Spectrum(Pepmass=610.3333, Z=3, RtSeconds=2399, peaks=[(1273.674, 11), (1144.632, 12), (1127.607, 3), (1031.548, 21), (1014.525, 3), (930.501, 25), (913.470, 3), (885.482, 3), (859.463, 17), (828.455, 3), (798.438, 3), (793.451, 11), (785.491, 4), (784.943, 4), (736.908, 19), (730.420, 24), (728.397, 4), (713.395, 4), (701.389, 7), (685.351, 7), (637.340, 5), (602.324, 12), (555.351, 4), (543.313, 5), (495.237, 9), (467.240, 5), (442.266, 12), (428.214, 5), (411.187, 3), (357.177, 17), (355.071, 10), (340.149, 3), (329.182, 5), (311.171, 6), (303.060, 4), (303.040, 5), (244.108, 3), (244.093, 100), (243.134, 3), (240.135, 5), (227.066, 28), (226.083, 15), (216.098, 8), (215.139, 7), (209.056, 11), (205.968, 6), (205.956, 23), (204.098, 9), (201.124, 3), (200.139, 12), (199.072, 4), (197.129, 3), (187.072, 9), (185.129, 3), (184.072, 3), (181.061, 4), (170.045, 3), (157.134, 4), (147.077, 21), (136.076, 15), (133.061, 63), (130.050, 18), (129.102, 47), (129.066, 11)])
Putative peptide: QALSREIVAISSAQLQD, probability 0.45; alternatively something else, probability 0.55
Ion assignments:
y10	1031.548
y11	1144.632
y12	1273.674
y2-H2O	244.093
y3-H2O	357.177
y10-NH3	1014.525
y11-NH3	1127.607

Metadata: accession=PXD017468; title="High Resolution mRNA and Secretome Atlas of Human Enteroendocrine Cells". Sample species: Homo sapiens. Experimental condition: material: organoid conditioned medium; treatment: forskolin; dose: 10 µM; time: 24 h secretion after 5 days differentiation; extract: 10 kDa filtrate, endogenous peptides. The sample was digested using trypsin. Data were collected with HCD fragmentation on Q Exactive HF.